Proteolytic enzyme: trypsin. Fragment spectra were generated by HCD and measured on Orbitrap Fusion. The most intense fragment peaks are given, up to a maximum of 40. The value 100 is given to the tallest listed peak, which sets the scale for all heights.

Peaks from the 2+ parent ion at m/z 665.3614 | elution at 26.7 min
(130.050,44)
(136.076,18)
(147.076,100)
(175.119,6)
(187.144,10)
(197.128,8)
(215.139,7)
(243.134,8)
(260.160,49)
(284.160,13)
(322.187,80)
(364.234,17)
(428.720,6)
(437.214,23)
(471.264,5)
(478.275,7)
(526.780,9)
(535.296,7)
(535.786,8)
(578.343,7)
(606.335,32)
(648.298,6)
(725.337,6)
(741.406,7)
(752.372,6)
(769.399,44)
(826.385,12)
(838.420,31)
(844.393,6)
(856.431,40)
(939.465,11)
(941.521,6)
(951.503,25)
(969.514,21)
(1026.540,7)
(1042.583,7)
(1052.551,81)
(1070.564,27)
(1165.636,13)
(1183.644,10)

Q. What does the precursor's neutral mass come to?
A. 1328.708 Da, where the mass equals 2 times (m/z − 1.00728).

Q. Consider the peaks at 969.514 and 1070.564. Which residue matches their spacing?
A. The gap is 101.050, which matches threonine (T), residue mass 101.048.

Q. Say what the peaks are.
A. 130.05 y1-NH3+, 136.08 immonium Y, 147.08 y1+, 187.14 internal-LT-CO, 197.13 internal-LT-H2O, 215.14 internal-LT, 243.13 y2-NH3+, 260.16 y2+, 364.23 b3+, 428.72 b8++, 478.28 b4+, 526.78 b10-H2O++, 535.30 b5+, 535.79 b10++, 578.34 a6+, 606.34 b6+, 741.41 a7+, 752.37 b7-NH3+, 769.40 b7+, 838.42 b8-H2O+, 856.43 b8+, 941.52 a9+, 951.50 b9-H2O+, 969.51 b9+, 1052.55 b10-H2O+, 1070.56 b10+, 1165.64 b11-H2O+, 1183.64 b11+

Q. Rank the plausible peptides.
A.
* ILHNGAYSLTLQ, probability 0.99

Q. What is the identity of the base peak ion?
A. The peak at m/z 147.076 belongs to y1+, i.e. the last residue (Q), charge 1+.

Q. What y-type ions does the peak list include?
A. y1 and y2.